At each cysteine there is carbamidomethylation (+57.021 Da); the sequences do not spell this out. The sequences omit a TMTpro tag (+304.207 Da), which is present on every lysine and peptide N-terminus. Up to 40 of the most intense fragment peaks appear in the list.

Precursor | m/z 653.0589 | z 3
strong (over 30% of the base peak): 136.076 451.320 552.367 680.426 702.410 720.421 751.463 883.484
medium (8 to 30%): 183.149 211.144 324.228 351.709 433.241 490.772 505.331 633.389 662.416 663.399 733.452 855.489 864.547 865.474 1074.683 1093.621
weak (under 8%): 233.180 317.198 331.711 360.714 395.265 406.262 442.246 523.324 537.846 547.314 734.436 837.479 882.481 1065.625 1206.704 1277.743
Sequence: TVQSYPLLAQTK 99%
Cleavages seen: 10 of 11; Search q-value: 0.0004; Protein: FRY like transcription coactivator (Fryl, F8VQ05); Residues: 2986-2997; Taxon: Mus musculus
Peak annotations: y1+ at 451.320; y2+ at 552.367; y3+ at 680.426; y4+ at 751.463; y5+ at 864.547; y7+ at 1074.683; y7++ at 537.846; b1+ at 406.262; b2+ at 505.331; b3+ at 633.389; b4+ at 720.421; b5+ at 883.484; b7+ at 1093.621; b8+ at 1206.704; b9+ at 1277.743; y3-H2O+ at 662.416; y3-NH3+ at 663.399; y3-H2O++ at 331.711; y4-H2O+ at 733.452; y4-NH3+ at 734.436; b4-H2O+ at 702.410; b5-H2O+ at 865.474; a5+ at 855.489; a7+ at 1065.625; internal PL-CO at 183.149; internal PL at 211.144; internal PLL at 324.228; internal PLLA at 395.265; internal PLLAQ at 523.324; imm(Y) at 136.076

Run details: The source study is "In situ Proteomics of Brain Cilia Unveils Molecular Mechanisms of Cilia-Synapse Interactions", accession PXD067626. The origin of the sample is Mus musculus. Streptavidin bead enrichment of biotinylated proteins, on-bead trypsin digestion, TMTpro labelling, pooling, high-pH reversed-phase fractionation (6 or 12 fractions); nanoLC on Accucore C18 with FAIMS on Orbitrap Exploris 480 or Ascend, HCD MS2. Recorded for this sample: extract: streptavidin-enriched biotinylated proteins; fraction: fraction 10. Cleavage enzyme: trypsin. The method of fragmentation was HCD.